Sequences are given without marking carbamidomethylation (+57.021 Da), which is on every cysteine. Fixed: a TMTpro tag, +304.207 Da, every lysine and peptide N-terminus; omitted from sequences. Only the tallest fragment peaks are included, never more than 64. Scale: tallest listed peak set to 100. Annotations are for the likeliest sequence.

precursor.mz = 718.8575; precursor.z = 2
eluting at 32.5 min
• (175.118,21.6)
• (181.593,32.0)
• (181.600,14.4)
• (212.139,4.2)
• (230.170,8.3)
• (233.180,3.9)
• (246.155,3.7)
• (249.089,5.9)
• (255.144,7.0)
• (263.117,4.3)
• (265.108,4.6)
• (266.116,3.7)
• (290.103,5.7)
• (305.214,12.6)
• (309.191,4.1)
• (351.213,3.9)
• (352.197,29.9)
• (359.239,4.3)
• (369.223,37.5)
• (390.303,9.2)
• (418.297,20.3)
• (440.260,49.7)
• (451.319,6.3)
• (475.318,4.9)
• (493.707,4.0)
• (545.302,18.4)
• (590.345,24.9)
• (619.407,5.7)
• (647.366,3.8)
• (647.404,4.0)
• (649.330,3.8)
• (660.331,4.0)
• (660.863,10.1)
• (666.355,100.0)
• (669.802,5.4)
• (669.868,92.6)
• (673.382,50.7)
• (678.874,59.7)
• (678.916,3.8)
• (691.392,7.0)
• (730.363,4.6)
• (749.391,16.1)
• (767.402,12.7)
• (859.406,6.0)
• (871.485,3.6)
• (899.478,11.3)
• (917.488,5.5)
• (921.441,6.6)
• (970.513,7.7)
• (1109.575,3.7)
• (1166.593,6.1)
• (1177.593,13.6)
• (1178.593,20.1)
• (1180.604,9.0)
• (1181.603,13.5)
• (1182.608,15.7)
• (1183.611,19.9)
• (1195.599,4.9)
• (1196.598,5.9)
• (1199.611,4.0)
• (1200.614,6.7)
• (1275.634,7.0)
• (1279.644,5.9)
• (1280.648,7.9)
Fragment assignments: 175.12 y1; 255.14 y2-NH3; 305.21 intact tag; 351.21 y3-H2O; 352.20 y3-NH3; 369.22 y3; 390.30 a1; 418.30 b1; 440.26 y4; 475.32 b2; 590.35 b3; 649.33 y6-NH3; 666.36 y6; 669.87 prec-H3PO4++; 673.38 b4-H3PO4; 749.39 y7-H3PO4; 899.48 b6-H3PO4; 921.44 y9-H3PO4; 970.51 b7-H3PO4
Assignment: LGDT[Phospho]PEAPPR (secure, 99%)
Mods: phosphorylation on T4
Elemental formula: C53[13C]7H99N14[15N]2O22P
Theoretical neutral mass: 1435.7033 Da
Matched intensity: 56%
Bond coverage: 7 of 9
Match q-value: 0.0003
Protein's organism: Mus musculus
Neutral mass: 1435.700 Da

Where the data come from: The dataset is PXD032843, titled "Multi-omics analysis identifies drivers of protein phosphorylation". The sample material stems from Mus musculus. Sample details: strain: Collaborative Cross strains (mixed in multiplex); material: heart; treatment: fasted 6 hours; extract: Fe-NTA phosphopeptide enrichment; multiplexed samples: male and female mice of 58 Collaborative Cross strains plus pooled reference. The digesting enzyme was trypsin. Precursors were fragmented using HCD.